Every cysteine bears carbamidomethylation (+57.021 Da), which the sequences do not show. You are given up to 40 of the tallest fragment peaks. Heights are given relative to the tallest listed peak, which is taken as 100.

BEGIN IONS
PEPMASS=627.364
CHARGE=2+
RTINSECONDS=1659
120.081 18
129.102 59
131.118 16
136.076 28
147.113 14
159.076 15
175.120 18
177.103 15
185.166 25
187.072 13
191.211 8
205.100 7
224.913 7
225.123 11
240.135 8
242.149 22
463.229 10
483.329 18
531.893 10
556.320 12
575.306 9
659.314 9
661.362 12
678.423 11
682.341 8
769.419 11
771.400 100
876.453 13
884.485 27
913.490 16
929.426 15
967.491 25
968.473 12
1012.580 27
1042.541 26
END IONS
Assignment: LQKLPEEIQR
P(correct): 0.85
Modifications: none
Molecular formula: C55H96N16O17
Monoisotopic mass: 1252.7139 Da
Matched intensity: 34%
Backbone bonds with an ion: 4 of 9
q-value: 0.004
Source protein: Mannosyl-oligosaccharide 1,2-alpha-mannosidase IA (MAN1A1, P33908)
Organism: Homo sapiens
Precursor neutral mass: 1252.713 Da
Specificity: one end was not made by the enzyme
Interpreted peaks: 175.120 (y1) | 225.123 (b2-NH3) | 242.149 (b2) | 483.329 (b4) | 771.400 (y6) | 884.485 (y7) | 1012.580 (y8)

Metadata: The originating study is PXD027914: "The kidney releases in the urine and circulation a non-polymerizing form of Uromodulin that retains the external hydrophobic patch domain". The specimen is from Homo sapiens. For digestion, trypsin was used. The data were collected using HCD fragmentation.